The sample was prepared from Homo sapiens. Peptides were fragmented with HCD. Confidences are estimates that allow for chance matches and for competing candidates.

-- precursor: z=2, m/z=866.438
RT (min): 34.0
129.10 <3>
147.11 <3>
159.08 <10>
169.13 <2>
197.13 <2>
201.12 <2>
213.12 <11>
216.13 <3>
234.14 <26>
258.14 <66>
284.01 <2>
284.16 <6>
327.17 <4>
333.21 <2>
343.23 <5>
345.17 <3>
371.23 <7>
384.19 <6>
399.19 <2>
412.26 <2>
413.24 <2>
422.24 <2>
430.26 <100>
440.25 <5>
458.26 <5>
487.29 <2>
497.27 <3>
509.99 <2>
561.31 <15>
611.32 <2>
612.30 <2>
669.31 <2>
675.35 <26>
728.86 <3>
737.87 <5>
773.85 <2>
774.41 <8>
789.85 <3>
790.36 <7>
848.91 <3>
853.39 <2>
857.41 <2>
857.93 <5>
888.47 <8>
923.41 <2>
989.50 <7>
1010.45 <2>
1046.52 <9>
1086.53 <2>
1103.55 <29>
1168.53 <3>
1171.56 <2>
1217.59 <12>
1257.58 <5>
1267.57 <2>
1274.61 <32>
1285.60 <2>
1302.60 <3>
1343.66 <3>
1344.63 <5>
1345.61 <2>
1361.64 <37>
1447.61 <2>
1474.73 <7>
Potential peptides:
* TGVLSGNGGTNVNMPVSK (prob. 99%)
Calculated monoisotopic mass: 1730.8621 Da
Protein match: YTH domain-containing family protein 1 (YTHDF1, Q9BYJ9)
Protein positions: 213-230
Order taken from the database: T1-G2
Explained peaks: {"y1-H2O": 129.10, "y1": 147.11, "b2": 159.08, "internal-PV-CO": 169.13, "internal-PV": 197.13, "internal-LS": 201.12, "y2-H2O": 216.13, "y2": 234.14, "b3": 258.14, "internal-PVS": 284.16, "y3": 333.21, "a4": 343.23, "b4": 371.23, "y4-H2O": 412.26, "y4-NH3": 413.24, "y4": 430.26, "b5-H2O": 440.25, "b5": 458.26, "b6-H2O": 497.27, "y5": 561.31, "b7-H2O": 611.32, "b7-NH3": 612.30, "b8-NH3": 669.31, "y6": 675.35, "y15-H2O++": 728.86, "y15++": 737.87, "y7": 774.41, "y8": 888.47, "y9": 989.50, "y10": 1046.52, "y11-NH3": 1086.53, "y11": 1103.55, "b13": 1171.56, "y12": 1217.59, "y13-NH3": 1257.58, "y13": 1274.61, "b14": 1302.60, "y14-NH3": 1344.63, "y14": 1361.64, "y15": 1474.73}